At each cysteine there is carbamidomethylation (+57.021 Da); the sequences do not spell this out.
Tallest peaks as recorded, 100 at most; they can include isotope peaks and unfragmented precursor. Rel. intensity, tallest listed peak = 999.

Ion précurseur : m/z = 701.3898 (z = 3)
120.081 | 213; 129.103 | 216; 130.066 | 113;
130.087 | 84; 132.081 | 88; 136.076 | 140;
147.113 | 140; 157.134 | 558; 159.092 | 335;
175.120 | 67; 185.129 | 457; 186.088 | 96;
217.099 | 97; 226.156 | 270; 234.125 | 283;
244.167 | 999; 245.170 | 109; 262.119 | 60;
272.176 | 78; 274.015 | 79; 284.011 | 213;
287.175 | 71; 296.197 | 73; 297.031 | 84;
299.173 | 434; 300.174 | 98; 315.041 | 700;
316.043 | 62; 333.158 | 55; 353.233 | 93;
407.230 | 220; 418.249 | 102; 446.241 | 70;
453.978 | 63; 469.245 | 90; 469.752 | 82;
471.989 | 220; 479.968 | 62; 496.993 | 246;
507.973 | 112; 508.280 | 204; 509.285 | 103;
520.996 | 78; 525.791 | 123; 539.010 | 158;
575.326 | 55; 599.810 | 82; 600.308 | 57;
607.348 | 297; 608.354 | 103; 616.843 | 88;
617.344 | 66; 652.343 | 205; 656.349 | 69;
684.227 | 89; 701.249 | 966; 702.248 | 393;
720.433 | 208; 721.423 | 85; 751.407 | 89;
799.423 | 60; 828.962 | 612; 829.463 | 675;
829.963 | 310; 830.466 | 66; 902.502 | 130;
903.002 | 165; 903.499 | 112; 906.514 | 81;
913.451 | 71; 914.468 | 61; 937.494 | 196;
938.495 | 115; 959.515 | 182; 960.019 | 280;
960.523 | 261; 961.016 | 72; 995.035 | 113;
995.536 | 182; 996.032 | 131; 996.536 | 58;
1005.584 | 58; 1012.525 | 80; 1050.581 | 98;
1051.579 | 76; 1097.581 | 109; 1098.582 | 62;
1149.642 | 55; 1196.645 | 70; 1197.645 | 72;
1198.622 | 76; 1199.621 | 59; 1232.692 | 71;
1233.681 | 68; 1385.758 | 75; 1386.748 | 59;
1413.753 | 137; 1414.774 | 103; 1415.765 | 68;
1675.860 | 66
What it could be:
#1 IANFPVRPSDVWIVTYPK 99%
Modified residues: none
Calculated monoisotopic mass: 2101.1360 Da
Precursor mass error: +5.5 ppm
Share of listed intensity explained: 61%
Protein match: Sulfotransferase 4A1 (SULT4A1, Q9BR01)
Position in protein: 38-55
Observed mass: 2101.148 Da
Residues the ladder does not order: P5-D10
Ions assigned: 147.113: y1, 244.167: y2, 407.230: y3, 508.280: y4, 607.348: y5, 720.433: y6, 906.514: y7, 1005.584: y8, 828.962: y14^2, 902.502: y15^2, 959.515: y16^2, 995.035: y17^2, 185.129: b2, 299.173: b3, 446.241: b4, 1097.581: b10, 1196.645: b11, 129.103: y1-18, 130.087: y1-17, 226.156: y2-18, 157.134: a2, 418.249: a4, 1051.579: p^2, 186.088: int(AN), 234.125: int(NF-28), 262.119: int(NF), 272.176: int(WI-28), 300.174: int(WI), 333.158: int(ANF), 353.233: int(PVR), 652.343: int(PVRPSD), 120.081: Imm-F, 136.076: Imm-Y, 159.092: Imm-W, 245.170: y2 iso1, 509.285: y4 iso1, 608.354: y5 iso1, 829.463: y14^2 iso1, 829.963: y14^2 iso2, 830.466: y14^2 iso3, 903.002: y15^2 iso1, 903.499: y15^2 iso2, 960.019: y16^2 iso1, 960.523: y16^2 iso2, 995.536: y17^2 iso1, 996.032: y17^2 iso2, 996.536: y17^2 iso3, 1098.582: b10 iso1, 1197.645: b11 iso1

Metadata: Source species: Homo sapiens. Fragmentation: HCD.